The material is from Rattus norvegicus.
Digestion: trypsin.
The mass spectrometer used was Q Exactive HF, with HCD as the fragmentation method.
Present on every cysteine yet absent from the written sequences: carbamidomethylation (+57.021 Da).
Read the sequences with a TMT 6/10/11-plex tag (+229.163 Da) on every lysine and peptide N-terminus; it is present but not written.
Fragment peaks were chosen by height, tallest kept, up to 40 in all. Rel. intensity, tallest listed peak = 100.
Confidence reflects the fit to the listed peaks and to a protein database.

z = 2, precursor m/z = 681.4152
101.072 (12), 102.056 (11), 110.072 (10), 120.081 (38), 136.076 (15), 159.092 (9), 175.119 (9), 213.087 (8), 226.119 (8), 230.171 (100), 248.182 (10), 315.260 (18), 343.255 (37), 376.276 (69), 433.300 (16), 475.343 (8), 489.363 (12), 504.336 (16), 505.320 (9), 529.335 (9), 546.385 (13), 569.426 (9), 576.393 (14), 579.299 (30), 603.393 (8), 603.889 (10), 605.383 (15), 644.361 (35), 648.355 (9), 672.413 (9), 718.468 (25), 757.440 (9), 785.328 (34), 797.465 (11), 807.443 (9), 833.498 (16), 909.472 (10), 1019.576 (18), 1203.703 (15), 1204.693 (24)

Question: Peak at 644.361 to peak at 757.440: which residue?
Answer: The separation is 113.079, consistent with leucine or isoleucine (L/I) at residue mass 113.084.

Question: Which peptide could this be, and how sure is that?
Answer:
1. LWDLTAGK (99%)

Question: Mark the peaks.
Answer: imm(W) = 159.092, cleaved tag = 230.171, a1 = 315.260, b1 = 343.255, y1 = 376.276, y2 = 433.300, y3 = 504.336, b2 = 529.335, y4 = 605.383, b3 = 644.361, precursor-H2O++ = 672.413, y5 = 718.468, b4 = 757.440, y6 = 833.498, y7 = 1019.576

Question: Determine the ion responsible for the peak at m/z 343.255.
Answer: Peak m/z 343.255 -> b1: the first residue (L), charge 1+.

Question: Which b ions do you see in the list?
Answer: b1, b2, b3 and b4.

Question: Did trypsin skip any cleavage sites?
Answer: No missed sites.